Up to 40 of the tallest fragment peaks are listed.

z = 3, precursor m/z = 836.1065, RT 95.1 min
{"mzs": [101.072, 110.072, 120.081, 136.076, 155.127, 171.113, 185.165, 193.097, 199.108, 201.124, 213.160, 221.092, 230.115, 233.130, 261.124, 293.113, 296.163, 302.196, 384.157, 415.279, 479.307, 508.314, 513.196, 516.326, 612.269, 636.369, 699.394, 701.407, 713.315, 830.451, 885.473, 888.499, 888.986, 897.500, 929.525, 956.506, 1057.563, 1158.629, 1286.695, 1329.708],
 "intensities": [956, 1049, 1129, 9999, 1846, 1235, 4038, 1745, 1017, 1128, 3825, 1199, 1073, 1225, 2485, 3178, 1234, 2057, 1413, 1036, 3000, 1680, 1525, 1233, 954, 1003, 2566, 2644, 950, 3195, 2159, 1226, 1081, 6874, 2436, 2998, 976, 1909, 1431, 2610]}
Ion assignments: 155.127 y1, 302.196 y2, 415.279 y3, 516.326 y4, 701.407 y7, 830.451 y8, 929.525 y9, 1057.563 y10, 1158.629 y11, 1286.695 y12, 897.500 y17²⁺, 221.092 b2, 384.157 b3, 513.196 b4, 612.269 b5, 713.315 b6, 888.499 y17-H2O²⁺, 888.986 y17-NH3²⁺, 193.097 a2, 171.113 int. TP-CO, 185.165 int. LV-CO, 199.108 int. TP, 201.124 int. VT, 213.160 int. LV, 230.115 int. QT, 293.113 int. YE, 296.163 int. TPP, 508.314 int. PPTLV, 636.369 int. PPTLVQ, 101.072 Q immonium, 120.081 F immonium, 136.076 Y immonium
Proposed sequence: GYYEVTPPTLVQTQVEGGATLFK[+8.0142]
Estimated probability: 99%
Other possibilities: none
Modifications: a heavy SILAC label on K23
Molecular formula: C109[13C]6H176N24[15N]2O36
Monoisotopic mass: 2505.2883 Da
Mass error: +3.8 ppm
Bond coverage: 15 of 22
Protein's organism: Homo sapiens

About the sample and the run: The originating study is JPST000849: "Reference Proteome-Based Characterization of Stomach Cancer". Source species: Homo sapiens. The proteins had been digested by trypsin. The instrument in this experiment was Q Exactive; ions were fragmented by HCD.